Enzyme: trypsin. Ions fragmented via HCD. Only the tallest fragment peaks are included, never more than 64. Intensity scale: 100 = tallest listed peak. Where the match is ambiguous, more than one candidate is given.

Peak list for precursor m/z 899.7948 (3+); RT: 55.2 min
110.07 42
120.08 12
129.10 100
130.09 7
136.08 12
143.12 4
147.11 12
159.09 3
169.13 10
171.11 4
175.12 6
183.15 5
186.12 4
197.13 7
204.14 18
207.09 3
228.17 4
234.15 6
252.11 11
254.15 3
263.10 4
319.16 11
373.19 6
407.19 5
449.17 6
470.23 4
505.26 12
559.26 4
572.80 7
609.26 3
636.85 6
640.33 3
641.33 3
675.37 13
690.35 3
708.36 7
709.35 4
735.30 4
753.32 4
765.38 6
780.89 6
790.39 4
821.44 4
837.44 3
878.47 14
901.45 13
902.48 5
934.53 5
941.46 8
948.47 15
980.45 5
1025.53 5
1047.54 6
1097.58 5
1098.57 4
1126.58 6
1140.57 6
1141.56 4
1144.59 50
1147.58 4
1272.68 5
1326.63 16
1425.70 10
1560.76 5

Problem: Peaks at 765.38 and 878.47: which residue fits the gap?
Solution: They sit 113.09 apart, and that matches leucine or isoleucine (L/I) (residue mass 113.08).

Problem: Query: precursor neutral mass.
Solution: 2696.363 Da, found by subtracting 1.00728 from the m/z and multiplying the difference by 3.

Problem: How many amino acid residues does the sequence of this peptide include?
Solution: It has 26 residues.

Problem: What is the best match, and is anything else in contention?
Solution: KYDSTLGIFDADVKPVGTDGISVDGK
Certainty: 99%

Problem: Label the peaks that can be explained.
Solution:
  120.08 Imm-F
  129.10 y1-H2O
  130.09 y1-NH3
  136.08 Imm-Y
  143.12 int. LG-CO
  147.11 y1
  169.13 int. PV-CO
  171.11 int. LG
  186.12 y2-H2O
  197.13 int. PV
  204.14 y2
  228.17 int. VK
  254.15 int. PVG
  263.10 int. FD
  319.16 y3
  407.19 b3
  449.17 int. FDAD
  470.23 int. PVGTD
  505.26 y5
  572.80 y12++
  636.85 y13++
  675.37 y7
  690.35 b6-H2O
  708.36 b6
  765.38 b7
  790.39 y8
  878.47 b8
  901.45 y18-H2O++
  948.47 y10
  1025.53 b9
  1047.54 y11
  1126.58 y12-H2O
  1140.57 b10
  1144.59 y12
  1272.68 y13
  1326.63 b12
  1425.70 b13

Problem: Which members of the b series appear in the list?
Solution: b3, b6, b7, b8, b9, b10, b12 and b13.

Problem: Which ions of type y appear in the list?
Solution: y1, y2, y3, y5, y7, y8, y10, y11, y12 and y13.

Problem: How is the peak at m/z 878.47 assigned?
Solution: m/z 878.47 represents b8, namely the first 8 residues (KYDSTLGI), charge 1+.

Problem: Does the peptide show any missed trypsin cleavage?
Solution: Missed cleavage count: 1; located after K1.